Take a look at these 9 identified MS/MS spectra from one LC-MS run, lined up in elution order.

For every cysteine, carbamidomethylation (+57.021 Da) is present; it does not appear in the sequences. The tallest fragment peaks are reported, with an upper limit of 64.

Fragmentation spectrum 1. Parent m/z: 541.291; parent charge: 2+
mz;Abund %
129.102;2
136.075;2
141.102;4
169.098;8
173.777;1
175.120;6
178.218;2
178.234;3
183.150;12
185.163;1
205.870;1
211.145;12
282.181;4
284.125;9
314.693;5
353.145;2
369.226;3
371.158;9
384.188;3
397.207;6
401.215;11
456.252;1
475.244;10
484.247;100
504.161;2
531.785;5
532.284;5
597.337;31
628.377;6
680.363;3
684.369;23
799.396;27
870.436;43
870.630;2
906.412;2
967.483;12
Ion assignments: 175.120 = y1+ +R, 401.215 = y3+ +PE, 597.337 = y5+ +PV, 684.369 = y6+ +S, 799.396 = y7+ +D, 870.436 = y8+ +A, 967.483 = y9+ +P, 211.145 = b2+ +LP, 282.181 = b3+ +A, 397.207 = b4+ +D, 484.247 = b5+ +S, 680.363 = b7+ +PV, 384.188 = y3-NH3+, 475.244 = y9-H2O++, 183.150 = a2+, 531.785 = p-H2O++, 141.102 = int(PA-CO), 169.098 = int(PA), 284.125 = int(PAD), 371.158 = int(PADS), 532.284 = p-H2O++ iso1
Rank 1: LPADSPVPER via the M+1 peak
Reliability: 99%
Alternative assignments: none
Modifications: none
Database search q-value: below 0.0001

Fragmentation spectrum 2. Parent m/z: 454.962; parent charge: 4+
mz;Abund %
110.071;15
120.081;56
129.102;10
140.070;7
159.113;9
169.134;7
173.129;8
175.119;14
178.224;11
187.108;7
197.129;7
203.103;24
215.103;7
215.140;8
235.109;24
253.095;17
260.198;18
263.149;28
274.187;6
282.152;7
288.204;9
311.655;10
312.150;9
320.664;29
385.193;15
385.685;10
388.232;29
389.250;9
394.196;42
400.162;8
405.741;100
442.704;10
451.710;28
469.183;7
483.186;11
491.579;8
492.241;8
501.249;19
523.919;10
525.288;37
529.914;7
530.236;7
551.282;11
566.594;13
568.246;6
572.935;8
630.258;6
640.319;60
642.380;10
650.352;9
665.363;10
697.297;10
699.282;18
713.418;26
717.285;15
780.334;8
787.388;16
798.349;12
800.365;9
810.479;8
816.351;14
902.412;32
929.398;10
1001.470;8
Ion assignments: 175.119 = y1+ +R, 274.187 = y2+ +V, 388.232 = y3+ +N, 525.288 = y4+ +H, 263.149 = y4++, 640.319 = y5+ +N[Deamidated], 320.664 = y5++, 787.388 = y6+ +F, 394.196 = y6++, 902.412 = y7+ +D, 451.710 = y7++, 1001.470 = y8+ +V, 501.249 = y8++, 483.186 = b4+, 630.258 = b5+ +F, 717.285 = b6+ +S, 816.351 = b7+ +V, 312.150 = y5-NH3++, 385.685 = y6-NH3++, 442.704 = y7-H2O++, 492.241 = y8-H2O++, 699.282 = b6-H2O+, 798.349 = b7-H2O+, 203.103 = a2+, 159.113 = int(SV-CO), 187.108 = int(SV), 215.103 = int(VD), 235.109 = int(FS), 253.095 = int(DH), 400.162 = int(DHF), 110.071 = immonium H, 120.081 = immonium F
Rank 1: TEDHFSVVDFN[Deamidated]HNVR
Reliability: 99%
Alternative assignments: none
Modifications: deamidation on N11
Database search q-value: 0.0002

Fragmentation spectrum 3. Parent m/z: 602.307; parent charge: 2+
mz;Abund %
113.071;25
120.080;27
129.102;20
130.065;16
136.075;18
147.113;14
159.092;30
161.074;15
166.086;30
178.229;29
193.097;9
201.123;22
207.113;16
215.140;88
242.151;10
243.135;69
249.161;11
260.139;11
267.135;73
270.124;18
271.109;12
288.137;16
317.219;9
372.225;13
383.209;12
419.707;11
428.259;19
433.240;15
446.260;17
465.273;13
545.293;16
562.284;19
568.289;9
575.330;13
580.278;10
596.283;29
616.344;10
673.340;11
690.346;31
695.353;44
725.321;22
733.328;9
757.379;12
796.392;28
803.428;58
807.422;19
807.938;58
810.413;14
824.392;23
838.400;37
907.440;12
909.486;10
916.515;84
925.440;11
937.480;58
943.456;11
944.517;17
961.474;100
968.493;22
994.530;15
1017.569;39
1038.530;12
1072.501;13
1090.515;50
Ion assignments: 166.086 = y1+ +F, 267.135 = y2+ +T, 616.344 = y5+ +HLV, 961.474 = y9+, 1090.515 = y10+ +E, 243.135 = b2+ +IE, 725.321 = b7+, 838.400 = b8+ +L, 419.707 = b8++, 937.480 = b9+ +V, 1038.530 = b10+ +T, 943.456 = y9-H2O+, 1072.501 = y10-H2O+, 215.140 = a2+, 810.413 = a8+, 120.080 = immonium F
Rank 1: IEGSSNHLVTF
Reliability: 99%
Alternative assignments: none
Modifications: none
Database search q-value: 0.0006
Cleavage: one end was not made by the enzyme

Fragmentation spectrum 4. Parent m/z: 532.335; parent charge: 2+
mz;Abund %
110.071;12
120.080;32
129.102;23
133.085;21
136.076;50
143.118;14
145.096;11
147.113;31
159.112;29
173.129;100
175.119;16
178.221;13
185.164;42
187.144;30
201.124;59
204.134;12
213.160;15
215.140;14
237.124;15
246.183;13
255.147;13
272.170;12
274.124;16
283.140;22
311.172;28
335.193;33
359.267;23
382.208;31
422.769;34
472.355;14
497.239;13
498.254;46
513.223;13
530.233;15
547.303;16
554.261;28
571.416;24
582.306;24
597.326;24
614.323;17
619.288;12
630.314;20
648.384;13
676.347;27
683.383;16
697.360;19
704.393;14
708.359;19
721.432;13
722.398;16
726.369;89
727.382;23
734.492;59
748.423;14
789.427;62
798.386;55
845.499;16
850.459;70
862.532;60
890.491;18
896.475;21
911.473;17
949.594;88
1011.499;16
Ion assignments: 147.113 = y1+ +K, 246.183 = y2+ +V, 359.267 = y3+ +I, 472.355 = y4+ +L, 571.416 = y5+ +V, 734.492 = y6+ +Y, 862.532 = y7+ +Q, 949.594 = y8+ +S, 201.124 = b2+ +IS, 704.393 = b6+, 129.102 = y1-H2O+, 845.499 = y7-NH3+, 311.172 = b3-H2O+, 173.129 = a2+, 136.076 = immonium Y
Rank 1: ISQYVLIVK via the M+1 peak
Reliability: 99%
Alternative assignments: none
Modifications: none
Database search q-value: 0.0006

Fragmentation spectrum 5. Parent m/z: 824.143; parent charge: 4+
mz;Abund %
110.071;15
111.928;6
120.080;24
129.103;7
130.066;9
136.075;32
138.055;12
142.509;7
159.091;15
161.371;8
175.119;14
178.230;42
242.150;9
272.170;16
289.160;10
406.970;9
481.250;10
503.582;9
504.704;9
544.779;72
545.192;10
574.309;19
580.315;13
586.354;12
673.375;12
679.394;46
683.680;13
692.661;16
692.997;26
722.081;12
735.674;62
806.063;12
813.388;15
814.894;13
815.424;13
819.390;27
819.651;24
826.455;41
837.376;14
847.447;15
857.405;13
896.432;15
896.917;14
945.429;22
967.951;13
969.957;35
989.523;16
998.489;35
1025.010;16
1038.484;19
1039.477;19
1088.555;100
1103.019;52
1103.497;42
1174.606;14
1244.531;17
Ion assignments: 175.119 = y1+ +R, 289.160 = y3+ +GG, 574.309 = y5+ +WV, 673.375 = y6+ +V, 847.447 = y8+ +SS, 1088.555 = y11+ +PGS, 544.779 = y11++, 1025.010 = y19++, 683.680 = y19+++, 857.405 = y24+++, 1244.531 = b12+, 896.432 = b17++, 969.957 = b18++ +F, 1038.484 = b19++ +H, 692.661 = b19+++, 1103.019 = b20++ +E, 735.674 = b20+++, 819.390 = p-H2O++++, 110.071 = immonium H, 120.080 = immonium F, 159.091 = immonium W, 692.997 = b19+++ iso1
Rank 1: AGQDHVDFGSTEPHTVLFHEPGSSSVWVGGR via the M+1 peak
Reliability: 90%
Alternative assignments: none
Modifications: none
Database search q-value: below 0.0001

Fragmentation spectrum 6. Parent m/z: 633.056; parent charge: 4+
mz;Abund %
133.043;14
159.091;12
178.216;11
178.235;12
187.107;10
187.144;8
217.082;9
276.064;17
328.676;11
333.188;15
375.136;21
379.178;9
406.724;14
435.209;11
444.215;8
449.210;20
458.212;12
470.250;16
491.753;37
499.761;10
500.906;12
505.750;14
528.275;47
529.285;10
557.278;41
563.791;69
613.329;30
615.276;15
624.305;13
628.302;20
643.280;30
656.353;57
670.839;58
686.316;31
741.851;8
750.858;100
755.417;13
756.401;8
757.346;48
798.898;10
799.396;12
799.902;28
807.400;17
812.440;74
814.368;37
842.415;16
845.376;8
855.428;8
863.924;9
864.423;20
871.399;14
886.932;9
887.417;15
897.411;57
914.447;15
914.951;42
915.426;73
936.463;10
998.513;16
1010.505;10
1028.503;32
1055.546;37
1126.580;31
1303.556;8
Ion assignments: 333.188 = y3+ +TGR, 470.250 = y4+ +H, 557.278 = y5+ +S, 656.353 = y6+ +V, 328.676 = y6++, 755.417 = y7+ +V, 812.440 = y8+ +G, 406.724 = y8++, 998.513 = y9+ +W, 499.761 = y9++, 1055.546 = y10+ +G, 528.275 = y10++, 1126.580 = y11+ +A, 563.791 = y11++, 613.329 = y12++ +V, 670.839 = y13++ +D, 750.858 = y14++ +C, 500.906 = y14+++, 807.400 = y15++ +L, 615.276 = b5+, 686.316 = b6+ +A, 757.346 = b7+ +A, 379.178 = b7++, 814.368 = b8+ +G, 915.426 = b9+ +T, 458.212 = b9++, 1028.503 = b10+ +L, 1303.556 = b12+ +CD, 741.851 = y14-H2O++, 798.898 = y15-NH3++, 897.411 = b9-H2O+, 449.210 = b9-H2O++, 1010.505 = b10-H2O+, 505.750 = b10-H2O++, 643.280 = b12-H2O++, 217.082 = a2+, 628.302 = p-H2O++++, 187.107 = int(VS), 276.064 = int(CD), 375.136 = int(CDV), 133.043 = immonium C(cam), 159.091 = immonium W, 799.396 = y15-NH3++ iso1
Rank 1: EDRDVAAGTLCDVAGWGVVSHTGR via the M+1 peak
Reliability: 99%
Alternative assignments: none
Modifications: only the fixed ones
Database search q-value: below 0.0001

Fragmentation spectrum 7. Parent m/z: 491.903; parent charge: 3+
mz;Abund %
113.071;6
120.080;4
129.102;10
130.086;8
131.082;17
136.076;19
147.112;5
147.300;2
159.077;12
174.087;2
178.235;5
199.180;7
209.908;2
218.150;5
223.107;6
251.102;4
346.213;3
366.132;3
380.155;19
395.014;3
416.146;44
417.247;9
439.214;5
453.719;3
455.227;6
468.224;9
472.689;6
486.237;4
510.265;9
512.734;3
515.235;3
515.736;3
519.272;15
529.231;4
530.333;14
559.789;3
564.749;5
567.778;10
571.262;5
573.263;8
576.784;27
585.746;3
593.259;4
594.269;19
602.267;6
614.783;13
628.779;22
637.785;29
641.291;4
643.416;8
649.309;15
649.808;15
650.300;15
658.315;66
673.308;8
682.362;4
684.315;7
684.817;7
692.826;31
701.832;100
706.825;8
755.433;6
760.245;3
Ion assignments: 147.112 = y1+ +K, 218.150 = y2+ +A, 346.213 = y3+ +Q, 417.247 = y4+ +A, 530.333 = y5+ +L, 643.416 = y6+ +L, 519.272 = y9++ +LQD[Cation:Ca], 576.784 = y10++ +D, 658.315 = y11++ +Y, 439.214 = y11+++, 701.832 = y12++ +S, 468.224 = y12+++, 159.077 = b2+ +AS, 129.102 = y1-H2O+, 130.086 = y1-NH3+, 453.719 = y8-H2O++, 510.265 = y9-H2O++, 567.778 = y10-H2O++, 649.309 = y11-H2O++, 649.808 = y11-NH3++, 692.826 = y12-H2O++, 131.082 = a2+, 223.107 = int(SY-CO), 251.102 = int(SY), 366.132 = int(SYD), 136.076 = immonium Y
Rank 1: ASYDLQDLLAQAK and a calcium ion in place of two protons (+37.947 Da), position not fixed by the fragments
Reliability: 90%
Alternative assignments: none

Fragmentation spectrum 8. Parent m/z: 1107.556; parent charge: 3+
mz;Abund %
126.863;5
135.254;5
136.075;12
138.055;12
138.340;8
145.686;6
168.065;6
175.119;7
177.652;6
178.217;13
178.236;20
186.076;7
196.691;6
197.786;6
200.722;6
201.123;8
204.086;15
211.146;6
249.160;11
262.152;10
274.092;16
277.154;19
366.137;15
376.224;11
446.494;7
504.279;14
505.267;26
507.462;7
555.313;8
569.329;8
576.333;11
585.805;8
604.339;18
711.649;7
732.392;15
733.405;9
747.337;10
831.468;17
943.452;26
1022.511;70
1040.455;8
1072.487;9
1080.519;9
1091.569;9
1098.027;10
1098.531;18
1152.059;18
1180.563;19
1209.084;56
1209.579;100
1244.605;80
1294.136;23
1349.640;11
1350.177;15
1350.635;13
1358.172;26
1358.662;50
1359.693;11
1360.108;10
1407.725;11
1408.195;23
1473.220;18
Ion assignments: 175.119 = y1+ +R, 1022.511 = y17++, 1152.059 = y20++ +SGD, 1180.563 = y21++ +G, 1209.084 = y22++ +G, 1244.605 = y23++ +A, 1294.136 = y24++ +V, 1358.172 = y25++ +Q, 277.154 = b2+ +YI, 376.224 = b3+ +V, 505.267 = b4+ +E, 604.339 = b5+ +V, 732.392 = b6+ +Q, 831.468 = b7+ +V, 585.805 = y10-NH3++, 1349.640 = y25-NH3++, 249.160 = a2+, 211.146 = int(PL), 136.075 = immonium Y, 1209.579 = y22++ iso1
Rank 1: YIVEVQVAGGSGDPLWMDVDRPEETSTIVR via the M+2 peak
Reliability: 90%
Alternative assignments: none
Modifications: none
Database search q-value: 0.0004

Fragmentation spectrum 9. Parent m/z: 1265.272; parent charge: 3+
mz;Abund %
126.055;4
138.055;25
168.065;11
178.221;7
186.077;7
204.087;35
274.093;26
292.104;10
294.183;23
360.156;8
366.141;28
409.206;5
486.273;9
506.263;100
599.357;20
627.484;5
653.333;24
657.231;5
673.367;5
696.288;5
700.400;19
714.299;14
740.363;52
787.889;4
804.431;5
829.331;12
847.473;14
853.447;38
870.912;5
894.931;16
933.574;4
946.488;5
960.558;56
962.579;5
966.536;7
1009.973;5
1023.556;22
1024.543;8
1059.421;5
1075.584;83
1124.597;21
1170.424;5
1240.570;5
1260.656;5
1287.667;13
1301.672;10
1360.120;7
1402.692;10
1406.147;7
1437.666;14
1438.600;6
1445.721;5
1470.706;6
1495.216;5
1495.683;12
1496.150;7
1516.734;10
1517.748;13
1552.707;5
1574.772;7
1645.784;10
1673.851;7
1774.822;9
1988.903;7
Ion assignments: 294.183 = y2+ +FK, 409.206 = y3+ +D, 506.263 = y4+ +P, 653.333 = y5+ +F, 740.363 = y6+ +S, 853.447 = y7+ +I, 966.536 = y8+ +I, 1023.556 = y9+ +G, 1124.597 = y10+ +T, 1287.667 = y11+ +Y, 1402.692 = y12+ +D, 1516.734 = y13+ +N, 1645.784 = y14+ +E, 1774.822 = y15+ +E, 486.273 = b4+, 599.357 = b5+ +L, 700.400 = b6+ +T, 847.473 = b7+ +F, 960.558 = b8+ +I, 1075.584 = b9+ +D, 1301.672 = b11+ +PE, 1445.721 = b13+ +GS, 1574.772 = b14+ +E, 787.889 = b14++, 1673.851 = b15+ +V, 894.931 = b16++ +D, 1470.706 = b26++, 360.156 = int(FPD), 1517.748 = y13+ iso1
Rank 1: RETVLTFIDPEGSEVDMVEENDYTGIISFPDFK via the M+1 peak
Reliability: 99%
Alternative assignments: none
Modifications: none
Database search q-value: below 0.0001

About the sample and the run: Proteolysis was carried out with trypsin. Spectra were acquired by HCD fragmentation; the instrument was Orbitrap Fusion Lumos.